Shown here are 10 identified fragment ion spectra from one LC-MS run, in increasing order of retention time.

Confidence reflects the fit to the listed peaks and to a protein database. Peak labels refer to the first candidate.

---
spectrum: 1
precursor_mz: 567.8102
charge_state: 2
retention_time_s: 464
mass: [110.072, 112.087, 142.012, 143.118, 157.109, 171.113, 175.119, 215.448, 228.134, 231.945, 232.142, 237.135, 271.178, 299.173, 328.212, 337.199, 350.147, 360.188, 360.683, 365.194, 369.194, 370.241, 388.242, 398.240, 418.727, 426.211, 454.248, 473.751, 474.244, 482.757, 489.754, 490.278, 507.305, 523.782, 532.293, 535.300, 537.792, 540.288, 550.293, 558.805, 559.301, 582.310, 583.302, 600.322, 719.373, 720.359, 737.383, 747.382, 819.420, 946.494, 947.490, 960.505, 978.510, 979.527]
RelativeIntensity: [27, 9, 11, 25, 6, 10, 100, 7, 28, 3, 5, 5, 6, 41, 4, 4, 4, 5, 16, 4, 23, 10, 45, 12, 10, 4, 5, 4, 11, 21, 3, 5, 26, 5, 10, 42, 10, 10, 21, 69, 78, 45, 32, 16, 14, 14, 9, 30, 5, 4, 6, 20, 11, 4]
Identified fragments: 175.119 y1 +R | 388.242 y3 +GR | 600.322 y5 +PD | 737.383 y6 +H | 369.194 y6++ | 418.727 y7++ +V | 454.248 y8++ +A | 482.757 y9++ +G | 532.293 y10++ +V | 171.113 b2 +AV | 228.134 b3 +G | 299.173 b4 +A | 398.240 b5 +V | 535.300 b6 +H | 747.382 b8 +PD | 960.505 b10 +GR | 157.109 y1-H2O | 582.310 y5-H2O | 583.302 y5-NH3 | 719.373 y6-H2O | 720.359 y6-NH3 | 360.188 y6-H2O++ | 360.683 y6-NH3++ | 819.420 y7-NH3 | 946.494 y9-H2O | 947.490 y9-NH3 | 473.751 y9-H2O++ | 474.244 y9-NH3++ | 523.782 y10-NH3++ | 143.118 a2 | 271.178 a4 | 507.305 a6 | 558.805 prec-H2O++ | 559.301 prec-NH3++ | 237.135 internal-VH | 350.147 internal-HPD | 365.194 internal-GAVH | 426.211 internal-PDGR | 110.072 imm(H) | 112.087 imm(R-NH3)
Leading candidate: AVGAVHPDGRR
Estimated confidence: 0.99
Modifications: none
Theoretical neutral mass: 1133.6054 Da
Mass error: +0.4 ppm
Matched intensity: 89%
Measured neutral mass: 1133.606 Da

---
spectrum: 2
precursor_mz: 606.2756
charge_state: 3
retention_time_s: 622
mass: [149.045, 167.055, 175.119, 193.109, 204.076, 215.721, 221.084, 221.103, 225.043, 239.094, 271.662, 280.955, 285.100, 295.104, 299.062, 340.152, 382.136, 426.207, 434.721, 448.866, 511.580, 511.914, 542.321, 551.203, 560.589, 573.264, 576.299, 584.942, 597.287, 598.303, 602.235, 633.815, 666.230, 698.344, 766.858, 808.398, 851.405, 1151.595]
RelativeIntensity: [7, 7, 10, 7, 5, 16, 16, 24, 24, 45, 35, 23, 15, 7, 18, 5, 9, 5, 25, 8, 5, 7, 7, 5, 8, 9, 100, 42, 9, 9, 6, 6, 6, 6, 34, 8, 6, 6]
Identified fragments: 175.119 y1 +R | 542.321 y5 | 271.662 y5++ | 434.721 y8++ +PND | 1151.595 y11 +PSV | 576.299 y11++ | 633.815 y12++ +D | 698.344 y13++ +E | 766.858 y14++ +H | 511.580 y14+++ | 560.589 y15+++ +M(+15.99) | 285.100 b2 +HM(+15.99) | 551.203 b4 +HE | 666.230 b5 +D | 851.405 y8-NH3 | 426.207 y8-NH3++ | 221.103 b2-CH4SO | 602.235 b5-CH4SO | 584.942 prec-CH4SO+++ | 382.136 internal-HED | 511.914 y14+++ isotope
Leading candidate: HM(+15.99)HEDPSVPNDGRPGR
Estimated confidence: 0.90
Modifications: oxidation on M2
Theoretical neutral mass: 1815.8071 Da
Mass error: -1.2 ppm
Matched intensity: 62%
Measured neutral mass: 1815.805 Da

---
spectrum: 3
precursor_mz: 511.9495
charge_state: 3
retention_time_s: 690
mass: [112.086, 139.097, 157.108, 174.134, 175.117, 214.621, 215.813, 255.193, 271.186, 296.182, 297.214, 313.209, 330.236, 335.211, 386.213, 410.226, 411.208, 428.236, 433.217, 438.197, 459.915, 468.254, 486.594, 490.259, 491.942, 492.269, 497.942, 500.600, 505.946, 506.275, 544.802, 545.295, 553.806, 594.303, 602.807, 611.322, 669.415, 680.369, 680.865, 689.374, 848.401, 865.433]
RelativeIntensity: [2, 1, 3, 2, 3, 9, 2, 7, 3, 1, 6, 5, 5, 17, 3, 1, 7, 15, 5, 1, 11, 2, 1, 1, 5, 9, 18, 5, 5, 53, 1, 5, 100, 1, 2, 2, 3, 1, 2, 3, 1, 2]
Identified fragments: 175.117 y1 +R | 669.415 y6 | 335.211 y6++ | 553.806 y11++ | 611.322 y12++ +D | 689.374 y13++ +R | 459.915 y13+++ | 313.209 b2 +RR | 157.108 b2++ | 428.236 b3 +D | 214.621 b3++ | 865.433 b8 | 433.217 b8++ | 680.369 b13++ | 468.254 y9-NH3++ | 544.802 y11-H2O++ | 545.295 y11-NH3++ | 602.807 y12-NH3++ | 296.182 b2-NH3 | 410.226 b3-H2O | 411.208 b3-NH3 | 848.401 b8-NH3 | 505.946 prec-H2O+++ | 506.275 prec-NH3+++ | 438.197 internal-PGPAD | 594.303 internal-PGPADR | 112.086 imm(R-NH3)
Leading candidate: RRDPGPADRPLAGR
Estimated confidence: 0.90
Modifications: none
Theoretical neutral mass: 1532.8284 Da
Mass error: -1.1 ppm
Matched intensity: 79%
Measured neutral mass: 1532.827 Da

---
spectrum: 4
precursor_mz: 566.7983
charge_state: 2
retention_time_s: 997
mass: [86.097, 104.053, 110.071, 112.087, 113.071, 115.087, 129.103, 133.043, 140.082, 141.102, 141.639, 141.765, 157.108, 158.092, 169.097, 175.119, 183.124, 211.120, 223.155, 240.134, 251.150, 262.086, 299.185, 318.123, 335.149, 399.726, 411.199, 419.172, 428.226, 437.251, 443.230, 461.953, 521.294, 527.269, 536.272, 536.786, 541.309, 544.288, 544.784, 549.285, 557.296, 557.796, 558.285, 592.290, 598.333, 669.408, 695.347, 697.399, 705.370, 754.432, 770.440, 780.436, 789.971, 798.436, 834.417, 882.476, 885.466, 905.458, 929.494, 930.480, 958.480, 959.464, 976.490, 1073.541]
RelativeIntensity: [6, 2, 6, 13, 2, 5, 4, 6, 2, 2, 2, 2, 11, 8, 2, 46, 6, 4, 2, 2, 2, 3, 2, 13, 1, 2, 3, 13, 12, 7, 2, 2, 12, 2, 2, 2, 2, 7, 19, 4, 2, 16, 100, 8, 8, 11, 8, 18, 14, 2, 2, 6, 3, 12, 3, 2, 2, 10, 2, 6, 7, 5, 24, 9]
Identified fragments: 175.119 y1 +R | 335.149 y2 +C(+57.02) | 592.290 y5 +GVT | 705.370 y6 +L | 834.417 y7 +E | 905.458 y8 +A | 976.490 y9 +A | 299.185 b3 +RAA | 428.226 b4 +E | 541.309 b5 +L | 598.333 b6 +G | 697.399 b7 +V | 798.436 b8 +T | 399.726 b8++ | 958.480 b9 +C(+57.02) | 157.108 y1-H2O | 158.092 y1-NH3 | 318.123 y2-NH3 | 419.172 y3-NH3 | 959.464 y9-NH3 | 211.120 b2-NH3 | 411.199 b4-NH3 | 780.436 b8-H2O | 669.408 a7 | 930.480 a9 | 557.796 prec-H2O++ | 558.285 prec-NH3++ | 262.086 internal-TC(+57.02) | 86.097 imm(L/I) | 112.087 imm(R-NH3) | 133.043 imm(C(cam))
Leading candidate: RAAELGVTC(+57.02)R
Estimated confidence: 0.99
Modifications: carbamidomethylation on C9
Theoretical neutral mass: 1131.5819 Da
Mass error: +0.2 ppm
Matched intensity: 75%
Measured neutral mass: 1131.582 Da

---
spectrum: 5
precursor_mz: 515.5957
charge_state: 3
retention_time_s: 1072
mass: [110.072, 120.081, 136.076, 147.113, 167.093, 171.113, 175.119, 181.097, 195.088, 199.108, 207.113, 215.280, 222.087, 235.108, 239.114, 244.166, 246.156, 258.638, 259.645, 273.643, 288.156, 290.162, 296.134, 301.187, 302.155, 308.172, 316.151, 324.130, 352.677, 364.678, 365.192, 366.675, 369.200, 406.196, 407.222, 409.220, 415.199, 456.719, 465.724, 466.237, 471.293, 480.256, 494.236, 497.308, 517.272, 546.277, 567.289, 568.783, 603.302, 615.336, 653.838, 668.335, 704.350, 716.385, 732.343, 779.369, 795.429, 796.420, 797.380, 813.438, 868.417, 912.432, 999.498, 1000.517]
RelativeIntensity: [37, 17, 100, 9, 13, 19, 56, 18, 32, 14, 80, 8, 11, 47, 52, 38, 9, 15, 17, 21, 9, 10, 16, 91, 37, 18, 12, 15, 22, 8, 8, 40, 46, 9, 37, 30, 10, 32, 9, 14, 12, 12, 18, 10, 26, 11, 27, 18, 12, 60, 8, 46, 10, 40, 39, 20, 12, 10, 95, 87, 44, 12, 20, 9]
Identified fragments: 175.119 y1 +R | 369.200 y3 +GH | 258.638 y4++ +F | 615.336 y5 +V | 308.172 y5++ | 716.385 y6 +T | 813.438 y7 +P | 407.222 y7++ | 999.498 y9 +GE | 568.783 y10++ +H | 653.838 y12++ +GI | 239.114 b2 +TH | 296.134 b3 +G | 409.220 b4 +I | 546.277 b5 +H | 273.643 b5++ | 603.302 b6 +G | 302.155 b6++ | 732.343 b7 +E | 366.675 b7++ | 415.199 b8++ +P | 465.724 b9++ +T | 795.429 y7-H2O | 406.196 b8-H2O++ | 912.432 b9-H2O | 456.719 b9-H2O++ | 704.350 a7 | 167.093 internal-HG-CO | 171.113 internal-GI | 181.097 internal-PT-H2O | 195.088 internal-HG | 199.108 internal-PT | 324.130 internal-HGE | 365.192 internal-GIHG | 110.072 imm(H) | 120.081 imm(F)
Leading candidate: THGIHGEPTVFGHR
Estimated confidence: 0.99
Modifications: none
Theoretical neutral mass: 1543.7644 Da
Mass error: +0.6 ppm
Matched intensity: 53%
Measured neutral mass: 1543.765 Da
Probable second peptide in the scan: YAETSAYAR/2 at m/z 516.24, with 235.108 b2 | 246.156 y2 | 480.256 y4 | 567.289 y5 | 668.335 y6 | 797.380 y7 | 868.417 y8

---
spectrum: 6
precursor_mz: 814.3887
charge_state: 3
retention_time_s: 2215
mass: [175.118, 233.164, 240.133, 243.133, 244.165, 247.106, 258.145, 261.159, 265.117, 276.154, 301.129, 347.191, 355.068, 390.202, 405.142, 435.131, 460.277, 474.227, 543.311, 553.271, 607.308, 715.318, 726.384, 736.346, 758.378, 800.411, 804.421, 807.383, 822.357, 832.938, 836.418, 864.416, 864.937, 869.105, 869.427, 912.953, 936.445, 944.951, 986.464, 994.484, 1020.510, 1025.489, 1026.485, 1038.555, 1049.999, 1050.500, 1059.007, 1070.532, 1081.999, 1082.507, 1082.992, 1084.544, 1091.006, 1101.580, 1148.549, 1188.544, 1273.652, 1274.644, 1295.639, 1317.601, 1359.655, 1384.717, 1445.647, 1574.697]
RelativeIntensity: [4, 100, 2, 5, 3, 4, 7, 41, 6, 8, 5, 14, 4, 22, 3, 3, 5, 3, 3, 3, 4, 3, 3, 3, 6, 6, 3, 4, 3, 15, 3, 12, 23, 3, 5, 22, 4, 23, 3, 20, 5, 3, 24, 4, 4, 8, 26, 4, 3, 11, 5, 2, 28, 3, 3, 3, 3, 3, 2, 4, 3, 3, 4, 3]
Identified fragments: 276.154 y2 +EK | 347.191 y3 +A | 460.277 y4 +I | 607.308 y5 +M(+15.99) | 736.346 y6 +E | 807.383 y7 +A | 864.416 y8 +G | 1020.510 y10 +GV | 1148.549 y11 +Q | 1359.655 y13 +PN | 758.378 y14++ +R | 836.418 y16++ +GV | 864.937 y17++ +G | 944.951 y18++ +C(+57.02) | 1026.485 y19++ +Y | 1091.006 y20++ +E | 261.159 b2 +FI | 390.202 b3 +E | 553.271 b4 +Y | 1082.507 b9 | 258.145 y2-H2O | 543.311 y5-CH4SO | 800.411 y8-CH4SO | 726.384 y14-CH4SO++ | 804.421 y16-CH4SO++ | 832.938 y17-CH4SO++ | 912.953 y18-CH4SO++ | 936.445 y18-NH3++ | 994.484 y19-CH4SO++ | 1059.007 y20-CH4SO++ | 1081.999 y20-H2O++ | 233.164 a2 | 243.133 internal-IE | 405.142 internal-GAEM(+15.99)
Leading candidate: FIEYC(+57.02)GGVRPNQGVGAEM(+15.99)IAEK
Estimated confidence: 0.99
Modifications: carbamidomethylation on C5 and oxidation on M18
Theoretical neutral mass: 2440.1515 Da
Mass error: -3.0 ppm
Matched intensity: 81%
Measured neutral mass: 2440.144 Da

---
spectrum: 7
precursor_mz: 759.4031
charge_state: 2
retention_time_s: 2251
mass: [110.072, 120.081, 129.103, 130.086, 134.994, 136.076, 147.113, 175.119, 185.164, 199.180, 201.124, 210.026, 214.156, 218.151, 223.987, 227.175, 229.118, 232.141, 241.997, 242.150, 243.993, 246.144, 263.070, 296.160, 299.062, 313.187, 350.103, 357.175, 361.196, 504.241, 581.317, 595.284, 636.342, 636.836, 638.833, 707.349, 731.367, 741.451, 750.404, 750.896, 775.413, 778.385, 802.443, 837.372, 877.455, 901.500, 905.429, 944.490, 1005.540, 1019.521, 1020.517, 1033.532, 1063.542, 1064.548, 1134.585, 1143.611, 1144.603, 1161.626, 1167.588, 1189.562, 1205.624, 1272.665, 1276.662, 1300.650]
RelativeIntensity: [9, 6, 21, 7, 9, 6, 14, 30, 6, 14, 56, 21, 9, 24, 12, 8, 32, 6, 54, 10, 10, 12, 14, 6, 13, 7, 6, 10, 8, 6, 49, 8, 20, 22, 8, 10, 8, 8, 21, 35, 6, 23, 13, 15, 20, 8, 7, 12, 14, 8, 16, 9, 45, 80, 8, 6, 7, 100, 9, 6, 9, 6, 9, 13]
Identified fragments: 175.119 y1 +R | 232.141 y2 +G | 707.349 y6 | 778.385 y7 +A | 877.455 y8 +V | 1005.540 y9 +K | 1134.585 y10 +E | 1205.624 y11 +A | 1276.662 y12 +A | 638.833 y12++ | 242.150 b2 +QL | 313.187 b3 +A | 296.160 b3-NH3 | 214.156 a2 | 750.404 prec-H2O++ | 750.896 prec-NH3++ | 120.081 imm(F)
Leading candidate: QLAAEKVAAQFEGR
Estimated confidence: 0.90
Modifications: none
Theoretical neutral mass: 1516.7998 Da
Mass error: -5.4 ppm
Matched intensity: 21%
Measured neutral mass: 1516.792 Da
Probable second peptide in the scan: DLQPYVGRELEAK/2 at m/z 759.40, with 147.113 y1 | 218.151 y2 | 229.118 b2 | 357.175 b3 | 802.443 y7 | 1161.626 y10 | 1300.650 b11

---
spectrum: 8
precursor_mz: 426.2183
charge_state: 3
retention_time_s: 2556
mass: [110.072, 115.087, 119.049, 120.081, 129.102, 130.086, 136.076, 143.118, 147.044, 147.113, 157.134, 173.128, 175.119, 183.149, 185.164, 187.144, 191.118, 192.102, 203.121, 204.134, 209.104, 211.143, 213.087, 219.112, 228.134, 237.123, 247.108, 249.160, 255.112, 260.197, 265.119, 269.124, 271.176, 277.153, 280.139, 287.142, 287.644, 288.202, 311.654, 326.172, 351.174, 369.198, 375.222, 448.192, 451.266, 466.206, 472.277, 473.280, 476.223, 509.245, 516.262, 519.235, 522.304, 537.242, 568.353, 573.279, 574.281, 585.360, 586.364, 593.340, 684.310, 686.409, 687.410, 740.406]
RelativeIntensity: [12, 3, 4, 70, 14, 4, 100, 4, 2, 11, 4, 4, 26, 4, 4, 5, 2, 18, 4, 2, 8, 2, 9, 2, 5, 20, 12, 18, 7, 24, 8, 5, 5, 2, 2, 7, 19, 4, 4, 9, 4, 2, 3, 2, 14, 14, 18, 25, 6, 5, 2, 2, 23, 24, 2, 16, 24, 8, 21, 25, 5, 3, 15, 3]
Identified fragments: 175.119 y1 +R | 288.202 y2 +L | 451.266 y3 +Y | 522.304 y4 +A | 593.340 y5 +A | 740.406 y6 +F | 209.104 b2 +HA | 280.139 b3 +A | 351.174 b4 +A | 466.206 b5 +D | 537.242 b6 +A | 269.124 b6++ | 684.310 b7 +F | 271.176 y2-NH3 | 448.192 b5-H2O | 519.235 b6-H2O | 509.245 a6 | 191.118 internal-AF-CO | 219.112 internal-AF | 249.160 internal-YL-CO | 277.153 internal-YL | 110.072 imm(H) | 120.081 imm(F) | 136.076 imm(Y)
Leading candidate: HAAADAFAAYLR
Estimated confidence: 0.99
Modifications: none
Theoretical neutral mass: 1275.6360 Da
Mass error: -2.3 ppm
Matched intensity: 51%
Measured neutral mass: 1275.633 Da

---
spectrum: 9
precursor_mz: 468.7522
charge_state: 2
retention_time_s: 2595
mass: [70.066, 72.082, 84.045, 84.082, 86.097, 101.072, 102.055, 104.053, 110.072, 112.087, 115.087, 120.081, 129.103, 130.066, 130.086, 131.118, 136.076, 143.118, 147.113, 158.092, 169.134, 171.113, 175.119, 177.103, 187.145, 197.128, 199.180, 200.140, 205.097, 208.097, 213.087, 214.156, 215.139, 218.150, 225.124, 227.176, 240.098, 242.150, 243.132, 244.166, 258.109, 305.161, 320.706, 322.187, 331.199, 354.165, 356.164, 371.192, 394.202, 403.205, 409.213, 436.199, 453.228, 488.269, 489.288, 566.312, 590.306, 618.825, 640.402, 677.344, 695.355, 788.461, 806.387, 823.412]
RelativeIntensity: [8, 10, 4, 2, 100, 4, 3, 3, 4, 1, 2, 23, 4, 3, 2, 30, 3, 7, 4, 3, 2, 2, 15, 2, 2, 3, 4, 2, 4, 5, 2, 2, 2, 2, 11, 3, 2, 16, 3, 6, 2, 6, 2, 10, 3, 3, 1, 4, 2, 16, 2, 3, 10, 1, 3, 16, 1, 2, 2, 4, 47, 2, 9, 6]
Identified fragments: 175.119 y1 +R | 322.187 y2 +F | 453.228 y3 +M | 566.312 y4 +L | 695.355 y5 +E | 823.412 y6 +Q | 242.150 b2 +LQ | 371.192 b3 +E | 158.092 y1-NH3 | 305.161 y2-NH3 | 436.199 y3-NH3 | 677.344 y5-H2O | 806.387 y6-NH3 | 403.205 y6-H2O++ | 225.124 b2-NH3 | 354.165 b3-NH3 | 214.156 a2 | 215.139 internal-EL-CO | 240.098 internal-QE-H2O | 243.132 internal-EL | 258.109 internal-QE | 84.045 imm(E-H2O) | 86.097 imm(L/I) | 101.072 imm(Q) | 102.055 imm(E) | 104.053 imm(M) | 112.087 imm(R-NH3) | 120.081 imm(F)
Leading candidate: LQELMFR
Estimated confidence: 0.99
Modifications: none
Theoretical neutral mass: 935.4899 Da
Mass error: -0.0 ppm
Matched intensity: 70%
Measured neutral mass: 935.490 Da

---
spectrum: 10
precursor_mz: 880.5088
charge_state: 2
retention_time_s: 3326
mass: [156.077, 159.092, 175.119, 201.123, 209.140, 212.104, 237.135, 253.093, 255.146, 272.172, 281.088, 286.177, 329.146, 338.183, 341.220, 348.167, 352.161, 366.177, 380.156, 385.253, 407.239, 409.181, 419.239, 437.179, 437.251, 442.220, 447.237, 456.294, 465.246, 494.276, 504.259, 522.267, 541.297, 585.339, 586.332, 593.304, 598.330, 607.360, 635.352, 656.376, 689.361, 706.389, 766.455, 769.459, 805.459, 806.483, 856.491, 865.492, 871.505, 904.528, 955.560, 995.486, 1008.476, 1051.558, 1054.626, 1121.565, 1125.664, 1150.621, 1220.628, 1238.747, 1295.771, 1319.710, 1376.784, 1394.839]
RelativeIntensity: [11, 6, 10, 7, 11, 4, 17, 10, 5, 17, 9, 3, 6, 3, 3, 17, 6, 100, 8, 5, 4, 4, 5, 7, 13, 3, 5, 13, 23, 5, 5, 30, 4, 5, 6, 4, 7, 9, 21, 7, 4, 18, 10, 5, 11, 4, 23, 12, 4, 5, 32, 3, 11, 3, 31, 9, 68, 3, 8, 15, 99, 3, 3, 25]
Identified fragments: 175.119 y1 +R | 272.172 y2 +P | 385.253 y3 +I | 456.294 y4 +A | 585.339 y5 +E | 656.376 y6 +A | 769.459 y7 +L | 856.491 y8 +S | 955.560 y9 +V | 1054.626 y10 +V | 1125.664 y11 +A | 1238.747 y12 +I | 1295.771 y13 +G | 1394.839 y14 +V | 766.455 y15++ +H | 366.177 b3 +IDH | 465.246 b4 +V | 522.267 b5 +G | 635.352 b6 +I | 706.389 b7 +A | 805.459 b8 +V | 904.528 b9 +V | 255.146 y2-NH3 | 348.167 b3-H2O | 447.237 b4-H2O | 504.259 b5-H2O | 201.123 a2 | 338.183 a3 | 437.251 a4 | 494.276 a5 | 607.360 a6 | 871.505 prec-H2O++ | 209.140 internal-HV-CO | 237.135 internal-HV | 253.093 internal-DH | 286.177 internal-VVS | 341.220 internal-VGIA | 352.161 internal-DHV | 407.239 internal-HVGI | 409.181 internal-DHVG
Leading candidate: IDHVGIAVVSLAEAIPR
Estimated confidence: 0.99
Modifications: none
Theoretical neutral mass: 1758.9992 Da
Mass error: +2.2 ppm
Matched intensity: 83%
Measured neutral mass: 1759.003 Da

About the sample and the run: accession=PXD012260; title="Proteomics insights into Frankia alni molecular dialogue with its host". The sample derives from Frankia alni ACN14a. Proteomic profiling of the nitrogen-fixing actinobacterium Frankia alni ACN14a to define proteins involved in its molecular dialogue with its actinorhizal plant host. Digestion: trypsin. Data acquired on Q Exactive.